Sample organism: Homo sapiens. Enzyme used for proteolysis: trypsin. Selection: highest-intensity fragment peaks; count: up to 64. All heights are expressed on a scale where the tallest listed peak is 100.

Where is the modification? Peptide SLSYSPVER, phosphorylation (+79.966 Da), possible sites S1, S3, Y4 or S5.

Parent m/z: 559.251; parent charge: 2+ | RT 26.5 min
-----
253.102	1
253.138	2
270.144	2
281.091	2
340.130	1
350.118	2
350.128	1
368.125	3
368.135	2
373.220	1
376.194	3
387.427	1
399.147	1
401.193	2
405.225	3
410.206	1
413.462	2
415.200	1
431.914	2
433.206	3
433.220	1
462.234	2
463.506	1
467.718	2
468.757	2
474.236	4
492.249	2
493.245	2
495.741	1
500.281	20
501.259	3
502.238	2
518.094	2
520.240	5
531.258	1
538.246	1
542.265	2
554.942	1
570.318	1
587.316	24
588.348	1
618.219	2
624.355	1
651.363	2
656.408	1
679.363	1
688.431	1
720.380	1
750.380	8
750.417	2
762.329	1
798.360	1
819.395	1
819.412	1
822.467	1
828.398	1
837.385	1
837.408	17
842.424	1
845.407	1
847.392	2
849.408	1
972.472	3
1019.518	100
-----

A fit to b2 at 281.091 and y7 at 837.408 is obtained with S1 and not with S3. Localization to S1 is in line with b3 at 368.125, y6 at 750.380 and y7 at 837.408; localization to Y4 is not. The assignment to S1 agrees with y5 at 587.316, y6 at 750.380 and y7 at 837.408, while the assignment to S5 does not. So it is S1: S(ph)LSYSPVER.

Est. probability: 98%
Fragment matches:
- 270.144: b3-H3PO4
- 281.091: b2
- 340.130: a3
- 368.125: b3
- 410.206: y7-H2O++
- 433.206: b4-H3PO4
- 500.281: y4
- 520.240: b5-H3PO4
- 587.316: y5
- 618.219: b5
- 750.380: y6
- 819.395: y7-H2O
- 837.408: y7
- 845.407: b8-H3PO4